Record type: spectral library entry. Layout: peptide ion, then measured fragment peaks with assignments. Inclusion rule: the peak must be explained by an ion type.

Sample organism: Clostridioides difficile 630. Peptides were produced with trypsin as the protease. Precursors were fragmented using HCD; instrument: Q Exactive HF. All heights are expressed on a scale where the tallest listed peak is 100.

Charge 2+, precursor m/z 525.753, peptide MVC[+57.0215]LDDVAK
104.053	21	imm. M
129.103	37	y1-H2O
130.087	13	y1-NH3
133.044	18	imm. C(cam)
147.113	20	y1
200.138	2	y2-H2O
201.123	5	y2-NH3
203.122	100	a2
218.150	15	y2
231.117	13	b2
246.128	19	C[+57.0215]L-CO internal
260.106	3	VC[+57.0215] internal
274.122	7	C[+57.0215]L internal
317.217	14	y3
330.129	5	DDV internal
391.147	5	b3
401.165	3	DDVA internal
432.246	19	y4
504.175	7	C[+57.0215]LDD internal
547.273	38	y5
660.357	21	y6
820.388	44	y7
Confidence in the match: very high, 99%

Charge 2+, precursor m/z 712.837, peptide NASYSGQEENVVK
129.103	27	y1-H2O
130.087	12	y1-NH3
136.076	35	imm. Y
147.113	23	y1
158.093	84	a2
169.061	13	b2-NH3
186.088	89	b2
223.108	41	SY-CO internal
246.181	23	y2
251.103	10	SY internal
255.109	68	b3-H2O
273.119	25	b3
459.296	21	y4
588.334	11	y5
717.374	25	y6
902.455	48	y8
989.489	100	y9
1152.540	39	y10
1239.574	46	y11
Confidence in the match: very high, 99%

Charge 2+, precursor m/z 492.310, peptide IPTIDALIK
129.102	18	y1-H2O
130.086	18	y1-NH3
147.113	35	y1
171.112	24	PT-CO internal
181.098	8	PT-H2O internal
183.149	11	a2
199.107	26	PT internal
211.145	9	b2
260.197	26	y2
294.182	5	b3-H2O
300.156	7	IDA internal
413.238	20	IDAL internal
427.219	25	PTID internal
435.769	89	y8²⁺
444.317	22	y4
498.255	9	PTIDA internal
559.344	23	y5
583.349	8	a6
593.329	11	b6-H2O
611.339	25	b6
672.428	57	y6
773.478	100	y7
870.530	52	y8
Confidence in the match: very high, 99%

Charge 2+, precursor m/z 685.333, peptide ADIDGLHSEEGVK
110.072	15	imm. H
129.102	100	y1-H2O
130.087	54	y1-NH3
147.113	85	y1
187.071	14	b2
393.195	11	y7²⁺
478.245	15	y9²⁺
535.758	80	y10²⁺
561.293	13	y5
592.300	20	y11²⁺
648.315	39	y6
785.379	48	y7
955.484	15	y9
1070.513	69	y10
Confidence in the match: very high, 99%

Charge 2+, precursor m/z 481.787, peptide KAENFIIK
101.108	3	a1
120.081	21	imm. F
129.103	100	y1-H2O
130.087	45	y1-NH3
147.113	61	y1
183.113	6	b2-NH3
200.140	5	b2
234.124	4	NF-CO internal
242.187	5	y2-H2O
244.095	4	EN internal
260.197	29	y2
262.118	4	NF internal
312.156	3	b3-NH3
315.130	11	AEN internal
329.186	3	b3
373.149	5	ENF-H2O internal
373.282	6	y3
375.202	9	NFI internal
391.160	11	ENF internal
426.197	8	b4-NH3
443.226	8	b4
462.197	21	AENF internal
473.274	14	prec-NH3²⁺
504.247	7	ENFI internal
562.300	4	a5
573.268	27	b5-NH3
590.293	26	b5
617.366	13	y5-NH3
634.396	8	y5
675.382	6	a6
686.355	13	b6-NH3
703.378	25	b6
763.438	14	y6
816.463	5	b7
834.472	46	y7
Confidence in the match: very high, 99%

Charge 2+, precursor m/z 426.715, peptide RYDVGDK
112.087	3	imm. R-NH3
129.103	90	y1-H2O
130.087	51	y1-NH3
136.076	100	imm. Y
147.113	56	y1
244.130	7	y2-H2O
262.140	9	y2
319.160	3	y3
418.233	12	y4
435.200	31	b3
534.269	3	b4
591.291	14	b5
706.315	28	b6
Confidence in the match: high, 95%